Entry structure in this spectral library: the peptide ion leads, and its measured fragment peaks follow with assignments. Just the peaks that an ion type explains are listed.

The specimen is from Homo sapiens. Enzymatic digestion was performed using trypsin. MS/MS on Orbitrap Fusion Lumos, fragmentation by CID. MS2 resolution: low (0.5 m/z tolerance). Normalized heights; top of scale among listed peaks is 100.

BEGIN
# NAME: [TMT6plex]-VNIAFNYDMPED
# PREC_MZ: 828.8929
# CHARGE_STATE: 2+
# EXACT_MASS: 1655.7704
             m/e    Rel. Int. (%)            label
          360.07               41             y(3)
          491.13                3             y(4)
          556.32                3             b(3)
          606.13                3             y(5)
          627.33                4             b(4)
          769.27                5             y(6)
          774.45               11             b(5)
          819.99                5 precursor-H2O 2+
          883.28                6             y(7)
          884.37                2        y(7) iso1
          888.49                5             b(6)
         1030.37                3             y(8)
         1051.51                6             b(7)
         1052.58                2        b(7) iso1
         1101.45                3             y(9)
         1166.57                8             b(8)
         1280.64                2         b(9)-NH3
         1297.60              100             b(9)
         1298.56                8        b(9) iso1
END
Chance of being right: 99%